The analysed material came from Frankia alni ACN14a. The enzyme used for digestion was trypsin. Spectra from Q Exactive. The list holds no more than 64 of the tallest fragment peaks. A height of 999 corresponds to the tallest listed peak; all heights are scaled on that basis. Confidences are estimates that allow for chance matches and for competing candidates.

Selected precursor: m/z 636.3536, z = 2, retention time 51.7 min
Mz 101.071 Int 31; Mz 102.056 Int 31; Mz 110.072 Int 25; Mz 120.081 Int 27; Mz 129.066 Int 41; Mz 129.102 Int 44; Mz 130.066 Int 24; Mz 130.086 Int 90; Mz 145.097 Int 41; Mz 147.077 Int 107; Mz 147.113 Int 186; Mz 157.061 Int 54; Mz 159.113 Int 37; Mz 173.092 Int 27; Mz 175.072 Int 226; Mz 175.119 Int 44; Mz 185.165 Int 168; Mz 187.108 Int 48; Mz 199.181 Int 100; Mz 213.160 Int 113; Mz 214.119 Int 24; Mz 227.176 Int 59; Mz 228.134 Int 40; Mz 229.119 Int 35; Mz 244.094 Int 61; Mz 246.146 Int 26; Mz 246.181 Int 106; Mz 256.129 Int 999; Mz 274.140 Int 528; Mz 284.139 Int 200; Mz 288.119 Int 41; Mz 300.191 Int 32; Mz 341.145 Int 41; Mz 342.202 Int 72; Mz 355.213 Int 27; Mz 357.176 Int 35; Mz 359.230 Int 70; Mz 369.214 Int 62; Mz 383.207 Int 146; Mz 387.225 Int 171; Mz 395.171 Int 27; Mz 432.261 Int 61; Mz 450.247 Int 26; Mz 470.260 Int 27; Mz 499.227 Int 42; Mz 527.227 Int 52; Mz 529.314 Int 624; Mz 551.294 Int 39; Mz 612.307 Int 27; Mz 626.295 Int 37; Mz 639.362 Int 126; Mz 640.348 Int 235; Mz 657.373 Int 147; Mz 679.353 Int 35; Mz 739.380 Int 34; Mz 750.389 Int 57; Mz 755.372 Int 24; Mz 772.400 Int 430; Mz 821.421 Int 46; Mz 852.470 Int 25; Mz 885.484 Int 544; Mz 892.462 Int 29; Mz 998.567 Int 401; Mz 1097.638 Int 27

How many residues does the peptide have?
11 residues.

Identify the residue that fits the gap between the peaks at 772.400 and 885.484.
The spacing comes out at 113.084. That corresponds to leucine or isoleucine (L/I), residue mass 113.084.

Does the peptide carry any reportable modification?
No, nothing to report.

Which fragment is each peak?
y1+ +K = 147.113, y2+ +V = 246.181, y3+ +W = 432.261, y4+ +P = 529.314, y5+ +Q = 657.373, y6+ +D = 772.400, y7+ +L = 885.484, y8+ +L = 998.567, y9+ +V = 1097.638, b2+ +SS = 175.072, b3+ +V = 274.140, b4+ +L = 387.225, y1-H2O+ = 129.102, y1-NH3+ = 130.086, y5-NH3+ = 640.348, y6-NH3+ = 755.372, b2-H2O+ = 157.061, b3-H2O+ = 256.129, b4-H2O+ = 369.214, a2+ = 147.077, a3+ = 246.146, a4+ = 359.230, internal-SV-CO = 159.113, internal-VL-CO = 185.165, internal-SV = 187.108, internal-LL-CO = 199.181, internal-VL = 213.160, internal-LL = 227.176, internal-LD = 229.119, internal-DQ = 244.094, internal-PW = 284.139, internal-SVL = 300.191, internal-DQP = 341.145, internal-LLD = 342.202, internal-LDQ = 357.176, internal-PWV = 383.207, internal-LLDQ = 470.260, internal-DQPW = 527.227, immonium Q = 101.071

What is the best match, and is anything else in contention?
SSVLLDQPWVK [0.99]
Further peaks fit a co-eluting peptide: TADVTTVADAAAAAQTGFAR (3+), giving b2+ = 173.092, y1+ = 175.119, b3+ = 288.119, y4+ = 450.247, y5+ = 551.294, y6+ = 679.353, y7+ = 750.389, y9+ = 892.462